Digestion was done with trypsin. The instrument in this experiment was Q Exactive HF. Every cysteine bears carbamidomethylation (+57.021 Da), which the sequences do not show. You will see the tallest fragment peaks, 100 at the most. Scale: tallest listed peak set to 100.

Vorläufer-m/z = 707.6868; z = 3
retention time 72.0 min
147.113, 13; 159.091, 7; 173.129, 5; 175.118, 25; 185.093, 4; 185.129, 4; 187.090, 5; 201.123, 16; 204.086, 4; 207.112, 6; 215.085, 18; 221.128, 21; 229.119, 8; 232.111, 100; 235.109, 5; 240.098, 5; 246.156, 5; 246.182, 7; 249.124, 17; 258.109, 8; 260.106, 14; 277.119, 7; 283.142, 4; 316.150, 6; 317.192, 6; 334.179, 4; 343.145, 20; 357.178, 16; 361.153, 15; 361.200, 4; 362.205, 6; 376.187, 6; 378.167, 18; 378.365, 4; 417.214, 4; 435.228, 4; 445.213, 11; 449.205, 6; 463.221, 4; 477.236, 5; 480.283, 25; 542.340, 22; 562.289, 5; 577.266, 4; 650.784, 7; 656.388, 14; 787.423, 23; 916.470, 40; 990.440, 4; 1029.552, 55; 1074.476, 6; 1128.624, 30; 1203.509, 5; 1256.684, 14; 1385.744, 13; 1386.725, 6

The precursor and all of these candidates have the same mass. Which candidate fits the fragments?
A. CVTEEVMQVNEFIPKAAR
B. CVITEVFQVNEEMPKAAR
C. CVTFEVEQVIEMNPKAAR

C, sequence CVTFEVEQVIEMNPKAAR.

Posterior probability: 99%
Peak labels: 173.129 [internal VT-CO] | 175.118 [y1] | 201.123 [internal VT] | 221.128 [internal TF-CO] | 229.119 [internal EV] | 232.111 [a2] | 240.098 [internal EQ-H2O] | 246.156 [y2] | 249.124 [internal TF] | 258.109 [internal EQ] | 260.106 [b2] | 277.119 [internal FE] | 317.192 [y3] | 343.145 [b3-H2O] | 357.178 [internal VEQ] | 361.153 [b3] | 376.187 [internal FEV] | 378.167 [internal TFE] | 477.236 [internal VTFE] | 542.340 [y5] | 656.388 [y6] | 787.423 [y7] | 916.470 [y8] | 1029.552 [y9] | 1074.476 [b9-H2O] | 1128.624 [y10] | 1256.684 [y11] | 1385.744 [y12]